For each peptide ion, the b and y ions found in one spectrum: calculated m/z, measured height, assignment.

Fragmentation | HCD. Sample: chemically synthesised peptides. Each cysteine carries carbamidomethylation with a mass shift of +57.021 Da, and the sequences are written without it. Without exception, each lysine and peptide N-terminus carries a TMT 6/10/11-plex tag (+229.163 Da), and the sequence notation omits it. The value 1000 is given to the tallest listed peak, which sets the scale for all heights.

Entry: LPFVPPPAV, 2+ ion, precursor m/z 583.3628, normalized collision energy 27
	286.176=70 y3
	343.254=110 b1
	383.229=220 y4
	480.282=800 y5
	587.375=120 b3
	686.444=1000 b4
	783.497=30 b5

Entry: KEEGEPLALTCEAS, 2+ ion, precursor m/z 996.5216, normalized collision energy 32
	106.050=10 y1
	306.130=20 y3
	466.160=60 y4
	567.208=30 y5
	587.428=60 b1
	621.361=550 b7(2+)
	656.879=1000 b8(2+)
	680.292=10 y6
	713.421=410 b9(2+)
	716.471=40 b2
	763.945=160 b10(2+)
	843.960=40 b11(2+)
	845.513=50 b3
	902.535=30 b4
	908.482=140 b12(2+)
	944.000=70 b13(2+)
	961.466=20 y9
	1031.577=210 b5
	1128.630=20 b6
	1241.714=70 b7
	1312.751=90 b8
	1425.835=40 b9

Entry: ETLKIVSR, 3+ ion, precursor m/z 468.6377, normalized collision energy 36
	175.119=580 y1
	262.151=50 y2
	359.213=140 b1
	361.219=70 y3
	416.284=40 y5(2+)
	460.260=150 b2
	465.805=1000 b4(2+)
	472.826=100 y6(2+)
	474.303=90 y4
	522.347=710 b5(2+)
	523.350=380 y7(2+)
	571.881=480 b6(2+)
	573.345=170 b3
	615.397=540 b7(2+)

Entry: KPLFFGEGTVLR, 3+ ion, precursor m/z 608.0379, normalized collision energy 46
	175.119=1000 y1
	288.203=110 y2
	294.218=380 b1(2+)
	342.744=200 b2(2+)
	387.271=70 y3
	399.286=410 b3(2+)
	472.820=390 b4(2+)
	488.319=50 y4
	545.341=390 y5
	546.354=310 b5(2+)
	574.865=220 b6(2+)
	587.428=380 b1
	639.387=180 b7(2+)
	667.897=180 b8(2+)
	674.383=60 y6
	684.481=20 b2
	718.421=30 b9(2+)
	731.405=300 y7
	797.565=60 b3
	878.473=230 y8
	944.633=40 b4
	1025.542=170 y9
	1091.702=20 b5
	1138.625=60 y10
	1235.678=290 y11

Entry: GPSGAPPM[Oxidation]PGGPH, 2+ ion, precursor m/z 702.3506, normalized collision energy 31
	156.077=110 y1
	253.130=450 y2
	287.192=110 b1
	310.151=210 y3
	367.172=60 y4
	464.225=1000 y5
	471.276=30 b3
	528.298=70 b4
	599.335=740 b5
	611.261=20 y6
	696.388=90 b6
	708.313=40 y7
	805.366=170 y8
	940.476=310 b8
	1094.550=40 b10
	1117.510=20 y12
	1151.572=110 b11

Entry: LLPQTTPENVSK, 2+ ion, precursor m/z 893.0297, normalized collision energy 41
	343.254=1000 b1
	376.276=160 y1
	456.338=410 b2
	463.308=220 y2
	553.391=10 b3
	562.376=70 y3
	676.419=80 y4
	681.450=50 b4
	782.497=30 b5
	805.462=20 y5
	883.545=20 b6
	902.514=190 y6
	1003.562=20 y7
	1104.610=20 y8
	1329.721=30 y10

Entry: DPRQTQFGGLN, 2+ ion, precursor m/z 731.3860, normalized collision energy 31
	133.061=40 y1
	246.145=10 y2
	345.197=900 b1
	414.232=10 b5(2+)
	478.262=40 b6(2+)
	507.256=10 y5
	551.796=30 b7(2+)
	580.307=60 b8(2+)
	598.351=20 b3
	608.817=170 b9(2+)
	635.315=10 y6
	665.359=220 b10(2+)
	955.516=20 b6
	1102.584=30 b7
	1117.575=1000 y10
	1216.627=40 b9
	1329.711=20 b10

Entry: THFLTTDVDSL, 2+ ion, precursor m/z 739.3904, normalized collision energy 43
	110.071=40 imm. H
	132.102=80 y1
	219.134=90 y2
	331.218=190 b1
	415.242=40 b5(2+)
	465.766=10 b6(2+)
	468.277=1000 b2
	523.279=60 b7(2+)
	615.345=430 b3
	728.429=120 b4
	829.477=20 b5
	1045.552=50 b7

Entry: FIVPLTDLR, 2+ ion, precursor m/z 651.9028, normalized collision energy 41
	175.119=240 y1
	288.203=1000 y2
	377.239=350 b1
	403.230=20 y3
	490.323=500 b2
	589.391=500 b3
	686.444=20 b4
	714.414=160 y6
	799.528=50 b5
	813.483=80 y7
	926.567=100 y8
	1015.603=120 b7